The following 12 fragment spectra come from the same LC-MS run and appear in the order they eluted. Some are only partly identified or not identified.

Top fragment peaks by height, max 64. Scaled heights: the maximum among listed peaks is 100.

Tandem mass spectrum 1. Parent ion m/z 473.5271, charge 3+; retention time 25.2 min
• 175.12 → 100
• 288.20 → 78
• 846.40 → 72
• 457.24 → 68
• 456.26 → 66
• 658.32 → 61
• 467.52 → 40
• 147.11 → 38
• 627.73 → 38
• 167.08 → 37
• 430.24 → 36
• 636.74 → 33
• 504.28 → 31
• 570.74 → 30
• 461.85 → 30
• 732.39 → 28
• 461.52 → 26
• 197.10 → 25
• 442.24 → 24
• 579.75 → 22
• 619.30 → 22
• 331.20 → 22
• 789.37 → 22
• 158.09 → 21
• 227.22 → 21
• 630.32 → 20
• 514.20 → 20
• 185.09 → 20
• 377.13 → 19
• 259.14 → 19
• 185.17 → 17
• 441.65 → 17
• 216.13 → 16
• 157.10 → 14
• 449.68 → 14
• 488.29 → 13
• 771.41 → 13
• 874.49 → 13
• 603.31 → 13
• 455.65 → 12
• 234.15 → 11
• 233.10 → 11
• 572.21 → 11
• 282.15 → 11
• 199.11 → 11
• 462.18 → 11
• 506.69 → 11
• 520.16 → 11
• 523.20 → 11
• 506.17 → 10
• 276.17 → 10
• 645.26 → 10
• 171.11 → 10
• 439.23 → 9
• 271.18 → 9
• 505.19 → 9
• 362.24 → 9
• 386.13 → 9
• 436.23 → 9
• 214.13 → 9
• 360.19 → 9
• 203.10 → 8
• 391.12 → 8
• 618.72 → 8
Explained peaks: 147.11 y1 +K, 362.24 y3 +SK, 523.20 y8²⁺, 579.75 y9²⁺ +L, 645.26 y10²⁺ +M, 636.74 b10²⁺, 449.68 y7-H2O²⁺, 514.20 y8-H2O²⁺, 570.74 y9-H2O²⁺, 627.73 b10-H2O²⁺, 233.10 a2, 467.52 precursor-H2O³⁺
Rank 1: EMLEEEEESKK and a calcium ion in place of two protons (+37.947 Da), position not fixed by the fragments 90%

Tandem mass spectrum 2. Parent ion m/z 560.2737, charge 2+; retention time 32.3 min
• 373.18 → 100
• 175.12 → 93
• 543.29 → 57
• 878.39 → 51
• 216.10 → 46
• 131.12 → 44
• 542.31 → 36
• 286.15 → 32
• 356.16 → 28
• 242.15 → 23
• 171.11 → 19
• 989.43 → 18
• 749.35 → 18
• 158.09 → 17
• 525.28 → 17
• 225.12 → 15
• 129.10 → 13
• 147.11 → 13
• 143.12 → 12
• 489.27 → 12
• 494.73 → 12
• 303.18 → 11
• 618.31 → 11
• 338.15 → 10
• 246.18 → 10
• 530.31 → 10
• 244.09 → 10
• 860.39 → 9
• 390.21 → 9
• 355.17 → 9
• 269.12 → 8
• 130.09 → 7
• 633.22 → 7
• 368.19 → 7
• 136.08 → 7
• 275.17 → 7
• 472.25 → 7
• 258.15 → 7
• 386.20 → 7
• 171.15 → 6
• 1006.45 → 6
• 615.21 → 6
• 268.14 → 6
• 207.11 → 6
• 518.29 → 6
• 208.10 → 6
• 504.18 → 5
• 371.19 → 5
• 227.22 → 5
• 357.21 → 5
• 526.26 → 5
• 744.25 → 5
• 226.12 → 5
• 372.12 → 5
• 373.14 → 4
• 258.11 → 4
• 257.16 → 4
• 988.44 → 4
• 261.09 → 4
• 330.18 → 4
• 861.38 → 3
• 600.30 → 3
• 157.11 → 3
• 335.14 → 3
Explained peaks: 147.11 y1 +K, 246.18 y2 +V, 489.27 y4 +N[Deamidated]Q, 618.31 y5 +E, 749.35 y6 +M, 878.39 y7 +E, 1006.45 y8 +Q, 242.15 b2 +LQ, 371.19 b3 +E, 129.10 y1-H2O, 130.09 y1-NH3, 357.21 y3-NH3, 600.30 y5-H2O, 860.39 y7-H2O, 988.44 y8-H2O, 989.43 y8-NH3, 494.73 y8-H2O²⁺, 225.12 b2-NH3, 373.14 internal EN[Deamidated]Q, 504.18 internal MEN[Deamidated]Q
Rank 1: LQEMEN[Deamidated]QVK 65%; alternatively LQEMENQ[Deamidated]VK 30%

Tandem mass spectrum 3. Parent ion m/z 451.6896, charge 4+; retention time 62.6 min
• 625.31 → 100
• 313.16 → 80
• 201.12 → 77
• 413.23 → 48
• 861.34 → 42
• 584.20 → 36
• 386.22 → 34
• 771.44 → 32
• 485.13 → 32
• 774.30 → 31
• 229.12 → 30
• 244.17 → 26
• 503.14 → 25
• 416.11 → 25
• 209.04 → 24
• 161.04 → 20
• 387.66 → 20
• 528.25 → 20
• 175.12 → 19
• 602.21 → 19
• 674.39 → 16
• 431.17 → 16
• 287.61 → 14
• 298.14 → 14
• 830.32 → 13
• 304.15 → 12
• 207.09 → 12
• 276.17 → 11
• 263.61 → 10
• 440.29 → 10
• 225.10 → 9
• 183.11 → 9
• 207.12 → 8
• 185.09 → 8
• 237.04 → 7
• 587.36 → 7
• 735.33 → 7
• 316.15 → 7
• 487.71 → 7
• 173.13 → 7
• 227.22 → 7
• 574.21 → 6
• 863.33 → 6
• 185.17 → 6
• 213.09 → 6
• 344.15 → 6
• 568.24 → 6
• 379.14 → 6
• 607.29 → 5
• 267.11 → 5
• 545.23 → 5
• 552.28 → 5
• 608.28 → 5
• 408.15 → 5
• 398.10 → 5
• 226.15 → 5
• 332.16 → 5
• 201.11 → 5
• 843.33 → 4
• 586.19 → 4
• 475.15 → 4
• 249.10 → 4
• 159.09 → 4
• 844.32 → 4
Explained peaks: 175.12 y1 +R, 276.17 y2 +T, 413.23 y3 +H, 207.12 y3²⁺, 528.25 y4 +D, 625.31 y5 +P, 313.16 y5²⁺, 774.30 y6 +C[+45.9877], 387.66 y6²⁺, 861.34 y7 +S, 431.17 y7²⁺, 487.71 y8²⁺ +L, 545.23 y9²⁺ +D, 416.11 b3 +C[+45.9877]EH, 503.14 b4 +S, 602.21 b5 +V, 830.32 b7 +LD, 607.29 y5-H2O, 608.28 y5-NH3, 304.15 y5-H2O²⁺, 379.14 y6-NH3²⁺, 843.33 y7-H2O, 398.10 b3-H2O, 485.13 b4-H2O, 584.20 b5-H2O, 475.15 a4, 574.21 a5, 173.13 internal LS-CO, 183.11 internal LS-H2O, 185.09 internal PD-CO, 201.12 internal LS, 207.09 internal HS-H2O, 209.04 internal SC[+45.9877]-CO, 213.09 internal PD, 225.10 internal HS, 229.12 internal LD, 237.04 internal SC[+45.9877], 249.10 internal EH-H2O, 267.11 internal EH, 298.14 internal DLS-H2O, 316.15 internal DLS
Rank 1: C[+45.9877]EHSVLDLSC[+45.9877]PDHTR 90%

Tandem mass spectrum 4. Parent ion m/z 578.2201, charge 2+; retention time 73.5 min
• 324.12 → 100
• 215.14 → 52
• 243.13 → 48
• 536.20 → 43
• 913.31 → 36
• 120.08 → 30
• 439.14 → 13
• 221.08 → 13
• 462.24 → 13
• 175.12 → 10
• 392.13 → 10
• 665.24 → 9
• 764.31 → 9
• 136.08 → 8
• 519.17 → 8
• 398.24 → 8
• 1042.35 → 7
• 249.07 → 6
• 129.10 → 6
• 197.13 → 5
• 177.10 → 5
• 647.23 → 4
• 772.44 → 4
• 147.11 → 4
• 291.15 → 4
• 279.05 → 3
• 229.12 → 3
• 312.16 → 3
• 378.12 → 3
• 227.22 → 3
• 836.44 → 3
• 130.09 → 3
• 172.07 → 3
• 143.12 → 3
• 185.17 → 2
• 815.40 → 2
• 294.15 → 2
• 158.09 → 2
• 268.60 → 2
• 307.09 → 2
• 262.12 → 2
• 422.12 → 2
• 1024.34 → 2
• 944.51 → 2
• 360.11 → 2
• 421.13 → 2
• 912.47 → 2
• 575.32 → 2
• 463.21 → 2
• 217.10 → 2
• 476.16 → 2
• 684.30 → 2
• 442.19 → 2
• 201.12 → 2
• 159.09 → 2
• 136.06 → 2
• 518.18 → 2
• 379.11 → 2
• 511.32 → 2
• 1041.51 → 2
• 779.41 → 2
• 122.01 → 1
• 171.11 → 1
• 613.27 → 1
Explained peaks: 175.12 y1 +R, 324.12 y2 +C[+45.9877], 439.14 y3 +N[+0.9840], 536.20 y4 +P, 268.60 y4²⁺, 665.24 y5 +E, 764.31 y6 +V, 913.31 y7 +C[+45.9877], 1042.35 y8 +E, 243.13 b2 +LE, 392.13 b3 +C[+45.9877], 158.09 y1-NH3, 307.09 y2-NH3, 421.13 y3-H2O, 422.12 y3-NH3, 518.18 y4-H2O, 519.17 y4-NH3, 647.23 y5-H2O, 1024.34 y8-H2O, 215.14 a2, 201.12 internal VE-CO, 221.08 internal C[+45.9877]V-CO, 229.12 internal VE, 249.07 internal C[+45.9877]V, 279.05 internal EC[+45.9877], 360.11 internal EC[+45.9877]V-H2O, 378.12 internal EC[+45.9877]V
Rank 1: LEC[+45.9877]VEPN[+0.9840]C[+45.9877]R 90%

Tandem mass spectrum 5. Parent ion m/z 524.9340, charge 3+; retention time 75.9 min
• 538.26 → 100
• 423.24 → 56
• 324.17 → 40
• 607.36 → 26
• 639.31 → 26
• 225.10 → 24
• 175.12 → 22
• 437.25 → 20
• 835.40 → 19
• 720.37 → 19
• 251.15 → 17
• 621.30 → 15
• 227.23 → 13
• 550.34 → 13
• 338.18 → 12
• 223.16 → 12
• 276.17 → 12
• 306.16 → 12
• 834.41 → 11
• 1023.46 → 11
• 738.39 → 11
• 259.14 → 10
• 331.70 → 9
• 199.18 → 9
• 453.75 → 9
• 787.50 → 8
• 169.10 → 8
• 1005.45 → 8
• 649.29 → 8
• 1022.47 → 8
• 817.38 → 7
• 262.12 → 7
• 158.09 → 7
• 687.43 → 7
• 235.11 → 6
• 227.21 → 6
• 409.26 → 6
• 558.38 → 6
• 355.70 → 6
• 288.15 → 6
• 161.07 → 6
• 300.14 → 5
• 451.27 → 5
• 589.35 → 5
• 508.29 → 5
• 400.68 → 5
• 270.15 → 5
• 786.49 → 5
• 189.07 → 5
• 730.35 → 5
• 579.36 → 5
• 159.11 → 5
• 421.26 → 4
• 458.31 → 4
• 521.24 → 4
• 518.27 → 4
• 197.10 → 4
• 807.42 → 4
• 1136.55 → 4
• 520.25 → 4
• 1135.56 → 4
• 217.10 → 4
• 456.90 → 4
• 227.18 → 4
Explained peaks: 175.12 y1 +R, 276.17 y2 +T, 423.24 y3 +F, 538.26 y4 +D, 639.31 y5 +T, 1023.46 y9, 1136.55 y10 +L, 324.17 b3 +VSH, 437.25 b4 +L, 550.34 b5 +L, 607.36 b6 +G, 738.39 b7 +M, 518.27 b10²⁺ +N[Ammonia-loss]VT, 158.09 y1-NH3, 259.14 y2-NH3, 520.25 y4-H2O, 521.24 y4-NH3, 621.30 y5-H2O, 720.37 y6-H2O, 817.38 y7-H2O, 1005.45 y9-H2O, 169.10 b2-H2O, 306.16 b3-H2O, 589.35 b6-H2O, 159.11 a2, 409.26 a4, 579.36 a6, 161.07 internal GM-CO, 189.07 internal GM, 197.10 internal SH-CO, 199.18 internal LL-CO, 223.16 internal HL-CO, 225.10 internal SH, 227.18 internal LL, 251.15 internal HL, 338.18 internal SHL, 421.26 internal HLLG, 451.27 internal SHLL
Rank 1: VSHLLGMN[Ammonia-loss]VTDFTR 75%

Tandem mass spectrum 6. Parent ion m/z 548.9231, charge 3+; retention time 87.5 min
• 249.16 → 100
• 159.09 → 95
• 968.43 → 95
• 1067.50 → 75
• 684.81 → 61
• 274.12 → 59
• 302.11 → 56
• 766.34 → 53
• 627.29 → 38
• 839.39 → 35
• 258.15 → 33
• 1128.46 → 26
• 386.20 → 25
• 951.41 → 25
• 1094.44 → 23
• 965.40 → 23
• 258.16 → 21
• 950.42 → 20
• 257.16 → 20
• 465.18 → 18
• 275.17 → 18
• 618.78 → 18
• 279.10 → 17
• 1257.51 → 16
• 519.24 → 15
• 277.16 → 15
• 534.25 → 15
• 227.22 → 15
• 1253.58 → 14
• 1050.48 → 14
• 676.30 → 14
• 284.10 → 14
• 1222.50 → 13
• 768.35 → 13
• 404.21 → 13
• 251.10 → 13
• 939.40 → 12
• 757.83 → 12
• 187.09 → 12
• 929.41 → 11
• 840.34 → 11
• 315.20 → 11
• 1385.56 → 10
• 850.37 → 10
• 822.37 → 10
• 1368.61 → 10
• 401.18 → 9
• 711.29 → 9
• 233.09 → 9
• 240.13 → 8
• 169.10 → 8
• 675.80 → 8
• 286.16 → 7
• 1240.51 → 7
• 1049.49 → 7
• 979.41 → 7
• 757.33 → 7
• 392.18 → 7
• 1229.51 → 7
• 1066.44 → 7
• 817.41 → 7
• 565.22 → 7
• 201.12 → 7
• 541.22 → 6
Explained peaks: 275.17 y2 +QK, 404.21 y3 +E, 519.24 y4 +D, 817.41 y7 +ANL, 968.43 y8 +E[Cation:Na], 1067.50 y9 +V, 534.25 y9²⁺, 1253.58 y10 +W, 627.29 y10²⁺, 1368.61 y11 +D, 684.81 y11²⁺, 766.34 y12²⁺ +Y, 277.16 b2 +IY, 392.18 b3 +D, 257.16 y2-H2O, 258.15 y2-NH3, 386.20 y3-H2O, 950.42 y8-H2O, 951.41 y8-NH3, 1049.49 y9-H2O, 1050.48 y9-NH3, 618.78 y10-NH3²⁺, 675.80 y11-H2O²⁺, 676.30 y11-NH3²⁺, 757.33 y12-H2O²⁺, 757.83 y12-NH3²⁺, 249.16 a2, 251.10 internal VE[Cation:Na], 258.16 internal WV-CO, 274.12 internal DW-CO, 279.10 internal YD, 286.16 internal WV, 302.11 internal DW, 401.18 internal DWV, 465.18 internal YDW, 159.09 immonium W
Rank 1: IYDWVEANLDEQK with a sodium ion in place of a proton (+21.982 Da) (unlocalised) 90%

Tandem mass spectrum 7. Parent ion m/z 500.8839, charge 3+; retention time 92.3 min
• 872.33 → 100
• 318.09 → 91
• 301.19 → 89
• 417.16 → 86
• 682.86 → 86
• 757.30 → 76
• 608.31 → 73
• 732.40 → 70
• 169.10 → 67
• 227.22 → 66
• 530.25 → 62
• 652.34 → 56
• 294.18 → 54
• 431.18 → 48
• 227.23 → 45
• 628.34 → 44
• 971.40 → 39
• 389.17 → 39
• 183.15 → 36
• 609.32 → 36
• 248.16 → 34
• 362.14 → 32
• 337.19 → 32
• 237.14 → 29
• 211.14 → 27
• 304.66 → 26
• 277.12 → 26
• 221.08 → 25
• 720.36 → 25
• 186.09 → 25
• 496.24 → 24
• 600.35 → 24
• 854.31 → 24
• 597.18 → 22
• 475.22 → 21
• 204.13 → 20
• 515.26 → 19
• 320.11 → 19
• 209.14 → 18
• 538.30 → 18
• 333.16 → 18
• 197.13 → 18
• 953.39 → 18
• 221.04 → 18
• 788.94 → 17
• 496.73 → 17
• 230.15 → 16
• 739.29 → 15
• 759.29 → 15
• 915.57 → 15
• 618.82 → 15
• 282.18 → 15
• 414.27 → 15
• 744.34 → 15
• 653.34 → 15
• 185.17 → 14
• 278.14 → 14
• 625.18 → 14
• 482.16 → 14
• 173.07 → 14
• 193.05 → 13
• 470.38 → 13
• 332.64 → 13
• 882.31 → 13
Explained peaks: 248.16 y2 +TK, 608.31 y6, 304.66 y6²⁺, 757.30 y7 +C[+45.9877], 872.33 y8 +D, 971.40 y9 +V, 211.14 b2 +LP, 282.18 b3 +A, 431.18 b4 +C[+45.9877], 530.25 b5 +V, 744.34 b7 +VD, 230.15 y2-H2O, 739.29 y7-H2O, 854.31 y8-H2O, 953.39 y9-H2O, 183.15 a2, 318.09 internal PAC[+45.9877], 320.11 internal AC[+45.9877]V, 417.16 internal PAC[+45.9877]V
Rank 1: LPAC[+45.9877]VVDC[+45.9877]GT[-18.0106]GYTK 25%; alternatively LPAC[+45.9877]VVDC[+45.9877]GTGYT[-18.0106]K 10%

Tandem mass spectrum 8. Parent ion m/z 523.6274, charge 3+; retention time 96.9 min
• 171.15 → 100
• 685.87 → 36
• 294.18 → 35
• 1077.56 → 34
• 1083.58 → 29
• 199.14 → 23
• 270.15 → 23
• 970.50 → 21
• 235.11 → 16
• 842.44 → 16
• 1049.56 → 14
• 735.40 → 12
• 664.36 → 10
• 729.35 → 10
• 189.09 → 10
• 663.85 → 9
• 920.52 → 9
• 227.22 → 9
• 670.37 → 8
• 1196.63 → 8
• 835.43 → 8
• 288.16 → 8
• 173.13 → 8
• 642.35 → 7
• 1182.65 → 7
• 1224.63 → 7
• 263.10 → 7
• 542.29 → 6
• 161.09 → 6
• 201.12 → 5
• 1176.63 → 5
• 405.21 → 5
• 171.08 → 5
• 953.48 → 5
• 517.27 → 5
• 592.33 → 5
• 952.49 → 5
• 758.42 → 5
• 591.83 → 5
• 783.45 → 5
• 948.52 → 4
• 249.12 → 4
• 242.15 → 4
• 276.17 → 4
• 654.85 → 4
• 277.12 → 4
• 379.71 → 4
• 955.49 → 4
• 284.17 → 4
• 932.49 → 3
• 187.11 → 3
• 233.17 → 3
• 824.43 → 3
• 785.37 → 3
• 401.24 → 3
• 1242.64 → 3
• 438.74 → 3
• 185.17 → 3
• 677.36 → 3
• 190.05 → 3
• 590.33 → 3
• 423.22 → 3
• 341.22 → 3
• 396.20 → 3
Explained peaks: 294.18 y2 +FK, 729.35 y6, 842.44 y7 +L, 970.50 y8 +Q, 1083.58 y9 +L, 542.29 y9²⁺, 1182.65 y10 +V, 591.83 y10²⁺, 642.35 y11²⁺ +T, 685.87 y12²⁺ +S, 735.40 y13²⁺ +V, 199.14 b2 +VV, 276.17 y2-H2O, 824.43 y7-H2O, 952.49 y8-H2O, 953.48 y8-NH3, 677.36 y12-NH3²⁺, 171.15 a2, 161.09 internal ST-CO, 171.08 internal ST-H2O, 173.13 internal TV-CO, 187.11 internal VS, 189.09 internal ST, 201.12 internal TV, 242.15 internal LQ, 270.15 internal VST-H2O, 288.16 internal VST, 341.22 internal VLQ, 401.24 internal STVL, 592.33 y10²⁺ isotope
Rank 1: VVSTVLQLGNIEFK + a sodium ion in place of a proton (+21.982 Da) (site open) 90%

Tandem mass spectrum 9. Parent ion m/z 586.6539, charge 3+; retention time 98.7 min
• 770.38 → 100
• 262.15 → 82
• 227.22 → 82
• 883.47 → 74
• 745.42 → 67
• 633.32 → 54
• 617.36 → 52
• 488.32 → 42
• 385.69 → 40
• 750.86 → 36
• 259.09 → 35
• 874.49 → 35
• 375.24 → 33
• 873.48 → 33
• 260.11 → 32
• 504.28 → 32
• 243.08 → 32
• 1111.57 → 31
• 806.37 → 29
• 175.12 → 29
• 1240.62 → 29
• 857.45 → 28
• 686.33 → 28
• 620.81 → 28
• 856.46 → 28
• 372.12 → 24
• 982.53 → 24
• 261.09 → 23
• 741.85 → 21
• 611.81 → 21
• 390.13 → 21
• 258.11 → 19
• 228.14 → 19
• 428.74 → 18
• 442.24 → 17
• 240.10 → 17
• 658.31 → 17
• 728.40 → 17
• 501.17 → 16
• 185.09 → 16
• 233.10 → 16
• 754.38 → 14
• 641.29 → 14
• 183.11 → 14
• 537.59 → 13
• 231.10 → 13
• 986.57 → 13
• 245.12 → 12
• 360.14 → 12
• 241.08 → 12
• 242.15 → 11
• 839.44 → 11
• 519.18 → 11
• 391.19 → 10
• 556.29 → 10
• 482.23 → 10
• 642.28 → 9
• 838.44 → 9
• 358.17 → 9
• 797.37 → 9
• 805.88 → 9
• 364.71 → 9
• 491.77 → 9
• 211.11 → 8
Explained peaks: 175.12 y1 +R, 262.15 y2 +S, 375.24 y3 +L, 488.32 y4 +L, 617.36 y5 +E, 745.42 y6 +Q, 873.48 y7 +Q, 986.57 y8 +L, 228.14 b2 +LN, 658.31 b6, 245.12 y2-NH3, 728.40 y6-NH3, 856.46 y7-NH3, 211.11 b2-NH3, 360.14 internal TEE, 874.49 y7 isotope
Rank 1: LNATEELLQQELLSR picked at isotope +1 99%

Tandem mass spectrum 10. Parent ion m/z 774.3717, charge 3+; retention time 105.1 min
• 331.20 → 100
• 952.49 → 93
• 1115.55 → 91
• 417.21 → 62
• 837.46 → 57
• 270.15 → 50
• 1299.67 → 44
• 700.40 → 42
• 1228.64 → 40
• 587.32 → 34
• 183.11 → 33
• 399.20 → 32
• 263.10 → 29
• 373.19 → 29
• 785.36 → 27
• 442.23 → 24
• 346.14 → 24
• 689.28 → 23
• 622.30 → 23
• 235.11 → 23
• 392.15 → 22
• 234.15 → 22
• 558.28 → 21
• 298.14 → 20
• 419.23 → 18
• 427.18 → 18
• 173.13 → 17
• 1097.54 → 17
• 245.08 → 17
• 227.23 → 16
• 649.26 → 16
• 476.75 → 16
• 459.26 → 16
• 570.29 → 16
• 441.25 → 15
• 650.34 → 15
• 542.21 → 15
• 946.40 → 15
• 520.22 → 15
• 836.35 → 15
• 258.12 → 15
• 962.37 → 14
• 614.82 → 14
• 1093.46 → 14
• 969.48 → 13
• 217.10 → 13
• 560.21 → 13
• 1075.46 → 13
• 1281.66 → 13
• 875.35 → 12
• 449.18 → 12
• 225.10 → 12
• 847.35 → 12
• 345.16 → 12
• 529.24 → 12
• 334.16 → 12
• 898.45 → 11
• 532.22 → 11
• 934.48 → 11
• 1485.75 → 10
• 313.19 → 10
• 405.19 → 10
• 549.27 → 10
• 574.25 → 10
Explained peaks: 234.15 y2 +SK, 331.20 y3 +P, 459.26 y4 +Q, 587.32 y5 +Q, 700.40 y6 +I, 837.46 y7 +H, 419.23 y7²⁺, 934.48 y8 +N[Ammonia-loss], 1097.54 y9 +Y, 549.27 y9²⁺, 1281.66 y11 +AL, 263.10 b2 +FD, 313.19 y3-H2O, 441.25 y4-H2O, 442.23 y4-NH3, 570.29 y5-NH3, 346.14 b3-H2O, 574.25 b5-H2O, 689.28 b6-H2O, 836.35 b7-H2O, 1093.46 b9-H2O, 235.11 a2, 392.15 internal EDF, 405.19 internal FWA, 449.18 internal DFW, 520.22 internal DFWA
Rank 1: FDTVEDFWALYN[Ammonia-loss]HIQQPSK 75%

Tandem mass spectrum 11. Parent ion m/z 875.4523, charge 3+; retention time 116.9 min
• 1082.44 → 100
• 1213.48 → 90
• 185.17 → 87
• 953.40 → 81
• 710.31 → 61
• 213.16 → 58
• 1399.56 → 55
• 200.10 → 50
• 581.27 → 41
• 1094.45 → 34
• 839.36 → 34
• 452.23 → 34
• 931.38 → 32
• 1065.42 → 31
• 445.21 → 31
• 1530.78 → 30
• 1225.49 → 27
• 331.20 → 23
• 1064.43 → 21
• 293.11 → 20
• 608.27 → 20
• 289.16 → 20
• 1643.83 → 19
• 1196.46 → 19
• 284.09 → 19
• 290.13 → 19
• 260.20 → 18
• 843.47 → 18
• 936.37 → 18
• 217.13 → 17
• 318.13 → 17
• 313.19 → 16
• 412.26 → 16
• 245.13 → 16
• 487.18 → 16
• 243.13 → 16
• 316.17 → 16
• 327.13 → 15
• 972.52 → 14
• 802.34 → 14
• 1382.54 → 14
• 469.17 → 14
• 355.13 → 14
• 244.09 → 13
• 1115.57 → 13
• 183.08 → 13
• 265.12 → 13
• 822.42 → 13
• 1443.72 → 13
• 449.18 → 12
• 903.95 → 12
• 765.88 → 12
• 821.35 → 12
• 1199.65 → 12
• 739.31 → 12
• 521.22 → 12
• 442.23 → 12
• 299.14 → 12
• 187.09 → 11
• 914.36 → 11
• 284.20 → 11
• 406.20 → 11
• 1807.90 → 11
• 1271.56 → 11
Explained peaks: 260.20 y2 +LK, 843.47 y7, 972.52 y8 +E, 1199.65 y10 +NL, 1443.72 y12 +DE, 765.88 y13²⁺ +S, 1643.83 y14 +L, 822.42 y14²⁺, 903.95 y15²⁺ +Y, 213.16 b2 +LV, 284.20 b3 +A, 412.26 b4 +Q, 185.17 a2
Rank 1: LVAQIEYYLSDENLEHDAFLLK picked at isotope +1 99%

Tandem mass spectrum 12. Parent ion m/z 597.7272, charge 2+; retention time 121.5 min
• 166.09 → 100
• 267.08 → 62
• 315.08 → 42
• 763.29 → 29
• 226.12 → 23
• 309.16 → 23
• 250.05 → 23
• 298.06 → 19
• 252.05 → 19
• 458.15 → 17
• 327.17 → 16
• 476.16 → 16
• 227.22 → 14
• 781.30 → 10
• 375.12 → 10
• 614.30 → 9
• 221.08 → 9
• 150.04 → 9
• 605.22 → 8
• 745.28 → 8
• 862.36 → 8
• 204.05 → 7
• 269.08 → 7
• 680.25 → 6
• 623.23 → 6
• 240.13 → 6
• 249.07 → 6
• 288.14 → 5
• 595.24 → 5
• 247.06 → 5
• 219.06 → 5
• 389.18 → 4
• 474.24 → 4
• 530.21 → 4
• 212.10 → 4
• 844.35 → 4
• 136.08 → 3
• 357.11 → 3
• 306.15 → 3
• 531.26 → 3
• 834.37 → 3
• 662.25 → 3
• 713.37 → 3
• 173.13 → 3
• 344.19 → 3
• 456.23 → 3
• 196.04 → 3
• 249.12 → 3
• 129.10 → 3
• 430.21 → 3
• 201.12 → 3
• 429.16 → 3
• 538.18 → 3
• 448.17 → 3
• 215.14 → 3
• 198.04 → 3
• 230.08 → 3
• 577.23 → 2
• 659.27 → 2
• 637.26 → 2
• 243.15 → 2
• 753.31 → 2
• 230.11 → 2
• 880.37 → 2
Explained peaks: 166.09 y1 +F, 315.08 y2 +C[+45.9877], 247.06 b2 +C[+45.9877]P, 375.12 b3 +Q, 476.16 b4 +T, 623.23 b5 +F, 680.25 b6 +G, 781.30 b7 +T, 880.37 b8 +V, 357.11 b3-H2O, 458.15 b4-H2O, 605.22 b5-H2O, 662.25 b6-H2O, 763.29 b7-H2O, 862.36 b8-H2O, 219.06 a2, 448.17 a4, 595.24 a5, 753.31 a7, 173.13 internal TV-CO, 201.12 internal TV, 212.10 internal QT-H2O, 221.08 internal VC[+45.9877]-CO, 226.12 internal PQ, 230.11 internal QT, 249.07 internal VC[+45.9877], 249.12 internal TF, 288.14 internal TFG-H2O, 306.15 internal TFG, 309.16 internal PQT-H2O, 327.17 internal PQT, 474.24 internal PQTF, 531.26 internal PQTFG
Rank 1: C[+45.9877]PQTFGTVC[+45.9877]F 90%

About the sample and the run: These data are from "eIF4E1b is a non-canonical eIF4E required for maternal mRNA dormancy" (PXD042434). The sample originates from Danio rerio. The study asks how the germline-specific cap-binding protein eIF4E1b stores and represses maternal mRNAs in zebrafish. Interaction partners were identified by anti-GFP immunoprecipitation with mass spectrometry from oocytes and embryos expressing GFP-tagged eIF4E1b or eIF4E1c, with wild-type lysates as bead controls. TMT proteomics of embryo stages and proteomics of mutant gonads were also performed. Protein digestion was performed with trypsin. Fragmentation mode: HCD.